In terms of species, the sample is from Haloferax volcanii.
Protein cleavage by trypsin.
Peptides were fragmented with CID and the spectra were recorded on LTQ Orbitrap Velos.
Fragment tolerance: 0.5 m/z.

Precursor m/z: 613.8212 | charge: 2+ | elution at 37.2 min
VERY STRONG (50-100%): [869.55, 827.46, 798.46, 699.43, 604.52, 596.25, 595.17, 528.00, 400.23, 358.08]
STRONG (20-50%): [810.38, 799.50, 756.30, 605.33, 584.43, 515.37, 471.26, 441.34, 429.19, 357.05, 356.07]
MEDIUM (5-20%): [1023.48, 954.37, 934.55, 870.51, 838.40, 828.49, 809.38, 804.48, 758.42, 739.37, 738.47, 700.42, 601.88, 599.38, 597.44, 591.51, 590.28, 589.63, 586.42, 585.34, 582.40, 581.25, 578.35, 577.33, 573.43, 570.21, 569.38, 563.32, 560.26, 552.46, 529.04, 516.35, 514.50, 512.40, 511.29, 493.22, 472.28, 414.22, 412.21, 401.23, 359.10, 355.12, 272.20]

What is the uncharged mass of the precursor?
(m/z − 1.00728) × 2 = 1225.628 Da.

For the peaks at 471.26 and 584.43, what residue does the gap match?
A gap of 113.17 fits leucine or isoleucine (L/I), residue mass 113.08.

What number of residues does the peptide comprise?
13 amino acid residues.

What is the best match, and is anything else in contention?
GDNAAVDLAPVGK
Probability: 0.99

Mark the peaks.
358.08: b4
359.10: b4+i
400.23: y4
401.23: y4+i
412.21: b5-NH3
429.19: b5
471.26: y5
472.28: y5+i
528.00: y11(2+)
584.43: y6
604.52: parent-H2O(2+)
699.43: y7
700.42: y7+i
756.30: b8
798.46: y8
799.50: y8+i
809.38: b9-H2O
810.38: b9-NH3
827.46: b9
828.49: b9+i
869.55: y9
870.51: y9+i
1023.48: b11

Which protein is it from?
IclR family transcriptional regulator (JK351_08850, A0A8T5CB28), residues 120 to 132 (other genes whose proteins hold it: 1).

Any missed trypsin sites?
Zero.

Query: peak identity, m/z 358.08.
The peak at m/z 358.08 is assigned to b4, which represents the first 4 residues (GDNA), charge 1+.

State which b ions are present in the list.
b4, b5, b8, b9 and b11.